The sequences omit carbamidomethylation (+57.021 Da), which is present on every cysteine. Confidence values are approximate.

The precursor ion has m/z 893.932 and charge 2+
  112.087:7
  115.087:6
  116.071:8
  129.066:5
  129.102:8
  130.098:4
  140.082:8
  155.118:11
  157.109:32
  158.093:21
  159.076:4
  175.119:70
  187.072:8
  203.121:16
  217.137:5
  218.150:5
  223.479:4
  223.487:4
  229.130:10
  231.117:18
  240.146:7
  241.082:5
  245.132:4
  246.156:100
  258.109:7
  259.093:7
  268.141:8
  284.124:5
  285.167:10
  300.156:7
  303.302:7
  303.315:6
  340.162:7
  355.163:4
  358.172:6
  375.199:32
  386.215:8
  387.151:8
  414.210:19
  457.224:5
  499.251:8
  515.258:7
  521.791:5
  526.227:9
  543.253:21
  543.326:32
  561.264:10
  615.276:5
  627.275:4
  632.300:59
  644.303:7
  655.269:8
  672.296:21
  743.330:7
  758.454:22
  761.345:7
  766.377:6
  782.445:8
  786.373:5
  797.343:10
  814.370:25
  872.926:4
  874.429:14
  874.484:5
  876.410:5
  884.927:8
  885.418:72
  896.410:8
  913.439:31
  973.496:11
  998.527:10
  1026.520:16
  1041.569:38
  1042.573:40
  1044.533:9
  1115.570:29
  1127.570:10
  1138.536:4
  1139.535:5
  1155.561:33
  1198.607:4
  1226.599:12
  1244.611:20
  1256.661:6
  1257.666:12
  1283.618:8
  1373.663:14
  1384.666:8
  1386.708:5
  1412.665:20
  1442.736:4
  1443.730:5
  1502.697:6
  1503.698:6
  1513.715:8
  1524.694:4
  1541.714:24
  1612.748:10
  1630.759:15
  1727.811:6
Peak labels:
* 175.119 = y1 +R
* 246.156 = y2 +A
* 375.199 = y3 +E
* 561.264 = y5 +GE
* 632.300 = y6 +A
* 761.345 = y7 +E
* 874.429 = y8 +L
* 973.496 = y9 +V
* 1044.533 = y10 +A
* 1115.570 = y11 +A
* 1244.611 = y12 +E
* 1373.663 = y13 +E
* 1502.697 = y14 +E
* 1630.759 = y15 +Q
* 285.167 = b2 +RQ
* 414.210 = b3 +E
* 543.253 = b4 +E
* 672.296 = b5 +E
* 743.330 = b6 +A
* 814.370 = b7 +A
* 913.439 = b8 +V
* 457.224 = b8²⁺
* 1026.520 = b9 +L
* 1155.561 = b10 +E
* 1226.599 = b11 +A
* 1283.618 = b12 +G
* 1412.665 = b13 +E
* 1541.714 = b14 +E
* 1612.748 = b15 +A
* 157.109 = y1-H2O
* 158.093 = y1-NH3
* 229.130 = y2-NH3
* 358.172 = y3-NH3
* 615.276 = y6-NH3
* 268.141 = b2-NH3
* 526.227 = b4-NH3
* 655.269 = b5-NH3
* 797.343 = b7-NH3
* 896.410 = b8-NH3
* 1138.536 = b10-NH3
* 1524.694 = b14-NH3
* 386.215 = a3
* 515.258 = a4
* 644.303 = a5
* 786.373 = a7
* 998.527 = a9
* 1127.570 = a10
* 1198.607 = a11
* 1384.666 = a13
* 1513.715 = a14
* 884.927 = prec-H2O²⁺
* 885.418 = prec-NH3²⁺
* 129.066 = AG internal
* 159.076 = GE-CO internal
* 187.072 = GE internal
* 241.082 = EE-H2O internal
* 258.109 = QE internal
* 259.093 = EE internal
* 387.151 = QEE internal
* 112.087 = imm R-NH3
* 1139.535 = b10-NH3+i
* 1503.698 = y14+i
Possible identities: {"RQEEEAAVLEAGEEAR": "very strong, 99%"}
PTMs: none | Formula: C72H119N23O30 | Explained intensity: 73% | Protein: Myosin-14 (Myh14, Q6URW6) | Protein positions: 1400-1415 | Precursor neutral mass: 1785.849 Da | Order not shown by the fragments: none

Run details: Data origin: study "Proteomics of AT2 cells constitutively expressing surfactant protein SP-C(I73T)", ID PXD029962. Source species: Mus musculus. Recorded for this sample: strain: C57BL/6J; material: isolated lung alveolar type 2 cells; genotype: Sftpc I73T knock-in (I73T/CreERT). Peptides were generated by digestion with trypsin. Fragmentation was carried out by HCD, with Q Exactive HF as the instrument.